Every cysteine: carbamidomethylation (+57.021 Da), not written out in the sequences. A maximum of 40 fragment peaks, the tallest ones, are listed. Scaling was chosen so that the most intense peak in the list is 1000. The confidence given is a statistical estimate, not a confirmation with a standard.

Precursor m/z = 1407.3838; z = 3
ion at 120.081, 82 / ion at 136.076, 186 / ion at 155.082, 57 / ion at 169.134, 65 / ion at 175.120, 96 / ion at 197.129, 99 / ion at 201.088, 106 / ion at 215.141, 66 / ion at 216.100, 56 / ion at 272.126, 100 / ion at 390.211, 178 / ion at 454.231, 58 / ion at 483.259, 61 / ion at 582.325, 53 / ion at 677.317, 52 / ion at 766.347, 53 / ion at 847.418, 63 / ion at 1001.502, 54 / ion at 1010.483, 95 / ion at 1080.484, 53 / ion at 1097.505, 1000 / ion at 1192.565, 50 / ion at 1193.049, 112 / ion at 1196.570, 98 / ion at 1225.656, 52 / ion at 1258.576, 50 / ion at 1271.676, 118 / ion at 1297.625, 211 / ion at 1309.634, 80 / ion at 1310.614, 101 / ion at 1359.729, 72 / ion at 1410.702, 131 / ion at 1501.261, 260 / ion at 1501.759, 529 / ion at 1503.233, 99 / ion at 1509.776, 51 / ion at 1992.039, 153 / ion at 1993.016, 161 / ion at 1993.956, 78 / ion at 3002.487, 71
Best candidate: [+43.0058]-EISSMVLTKLKETAEAFLGHPVTNAVITVPAYFNDSQR, tentative, 60%; else something else, tentative, 40%
Observed mass: 4219.130 Da
Ions assigned: 120.081 (imm(F)); 136.076 (imm(Y)); 169.134 (int PV-CO); 175.120 (y1); 197.129 (int PV); 201.088 (int AE); 215.141 (int LT); 216.100 (int TN); 272.126 (int AEA); 390.211 (y3); 483.259 (int PVTNA); 582.325 (int PVTNAV); 766.347 (y6); 1080.484 (y9-NH3); 1097.505 (y9); 1196.570 (y10); 1297.625 (y11); 1410.702 (y12); 1509.776 (y13); 1992.039 (y18)

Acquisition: Species: Homo sapiens. Fragmentation was carried out by HCD.